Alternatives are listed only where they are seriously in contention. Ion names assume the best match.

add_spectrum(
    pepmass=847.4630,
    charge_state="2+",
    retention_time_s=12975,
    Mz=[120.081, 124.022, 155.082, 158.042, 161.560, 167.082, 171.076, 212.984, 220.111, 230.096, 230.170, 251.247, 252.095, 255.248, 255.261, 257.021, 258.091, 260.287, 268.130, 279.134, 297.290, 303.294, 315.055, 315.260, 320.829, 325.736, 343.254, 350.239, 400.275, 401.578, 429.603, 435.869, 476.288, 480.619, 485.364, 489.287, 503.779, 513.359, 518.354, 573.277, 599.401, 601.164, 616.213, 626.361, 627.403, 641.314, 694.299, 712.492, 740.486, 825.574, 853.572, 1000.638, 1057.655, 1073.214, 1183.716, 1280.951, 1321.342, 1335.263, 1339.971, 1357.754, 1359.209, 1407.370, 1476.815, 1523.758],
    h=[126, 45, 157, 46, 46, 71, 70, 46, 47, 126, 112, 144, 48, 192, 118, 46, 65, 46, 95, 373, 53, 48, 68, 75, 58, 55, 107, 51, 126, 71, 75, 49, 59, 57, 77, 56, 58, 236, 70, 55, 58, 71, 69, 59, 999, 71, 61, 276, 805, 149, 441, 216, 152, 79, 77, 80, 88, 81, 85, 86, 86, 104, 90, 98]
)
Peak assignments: imm F (120.081), int. GP (155.082), int. PC[+57.0215]-28 (230.096), cleaved tag (230.170), int. PC[+57.0215] (258.091), y2 (279.134), a1 (315.260), b1 (343.254), b2 (400.275), a3 (485.364), b3 (513.359), b4 (627.403), a5 (712.492), b5 (740.486), a6 (825.574), b6 (853.572), b7 (1000.638), b8 (1057.655)
Suggested sequence: [+229.1629]-LGLNLLFGPC[+57.0215]TPY [confident]
Chemical formula: C77[13C]4H125N16[15N]O20S; Theoretical neutral mass: 1692.9112 Da; Precursor mass error: +0.1 ppm; Share of listed intensity explained: 58%; Cleavages seen: 9 of 12; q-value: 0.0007; Precursor neutral mass: 1692.911 Da; Stretches of unproven order: P9-T11, P12-Y13

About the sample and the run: The sample under study is from Cyprinodon variegatus. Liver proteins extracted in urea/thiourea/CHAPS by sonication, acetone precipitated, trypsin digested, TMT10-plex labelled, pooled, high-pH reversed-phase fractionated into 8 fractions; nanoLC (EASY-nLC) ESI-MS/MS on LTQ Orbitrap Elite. Conditions of this sample: run type: fraction series; material: liver; sex: male; TMT mix: 5 ethinyl estradiol 100 ng/L pools and 5 solvent control (DMSO) pools; time: 7 days exposure. Digestion of the proteins employed trypsin. Instrument = LTQ Orbitrap Elite.